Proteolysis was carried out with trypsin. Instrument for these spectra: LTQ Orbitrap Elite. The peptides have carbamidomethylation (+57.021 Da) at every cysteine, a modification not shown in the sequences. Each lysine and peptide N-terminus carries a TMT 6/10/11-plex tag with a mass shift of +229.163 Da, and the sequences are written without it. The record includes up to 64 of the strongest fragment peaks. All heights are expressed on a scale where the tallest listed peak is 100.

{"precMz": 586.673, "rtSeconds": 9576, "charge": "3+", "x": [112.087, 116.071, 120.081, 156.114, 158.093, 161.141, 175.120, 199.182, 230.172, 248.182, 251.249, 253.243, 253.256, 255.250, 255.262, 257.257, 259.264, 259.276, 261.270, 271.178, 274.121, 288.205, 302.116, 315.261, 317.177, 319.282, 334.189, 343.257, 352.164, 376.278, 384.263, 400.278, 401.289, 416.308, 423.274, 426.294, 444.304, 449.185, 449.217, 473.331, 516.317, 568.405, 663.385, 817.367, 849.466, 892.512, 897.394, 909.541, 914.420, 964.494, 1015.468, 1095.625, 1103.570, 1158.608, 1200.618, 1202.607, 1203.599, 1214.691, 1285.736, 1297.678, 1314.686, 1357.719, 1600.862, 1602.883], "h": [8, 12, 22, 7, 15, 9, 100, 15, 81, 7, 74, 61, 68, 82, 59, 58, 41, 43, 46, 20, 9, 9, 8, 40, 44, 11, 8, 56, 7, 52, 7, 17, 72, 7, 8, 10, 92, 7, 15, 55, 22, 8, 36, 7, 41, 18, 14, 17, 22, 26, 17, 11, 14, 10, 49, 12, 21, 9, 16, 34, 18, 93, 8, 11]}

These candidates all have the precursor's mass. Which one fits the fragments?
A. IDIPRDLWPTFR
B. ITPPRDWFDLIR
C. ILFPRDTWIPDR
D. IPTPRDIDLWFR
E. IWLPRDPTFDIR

The peptide is ITPPRDWFDLIR (B).

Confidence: near certain
Marked peaks: 112.087 is imm. R-NH3; 120.081 is imm. F; 158.093 is y_1-NH3; 175.120 is y_1; 230.172 is cleaved tag; 271.178 is y_2-NH3; 274.121 is int(DW-CO); 288.205 is y_2; 302.116 is int(DW); 315.261 is a_1; 343.257 is b_1; 384.263 is y_3-NH3; 401.289 is y_3; 416.308 is a_2; 426.294 is b_2-H2O; 444.304 is b_2; 449.185 is int(DWF); 516.317 is y_4; 663.385 is y_5; 817.367 is int(PRDWFD); 849.466 is y_6; 892.512 is b_6-NH3; 909.541 is b_6; 964.494 is y_7; 1095.625 is b_7; 1103.570 is y_8-NH3; 1200.618 is y_9-NH3; 1297.678 is y_10-NH3; 1357.719 is b_9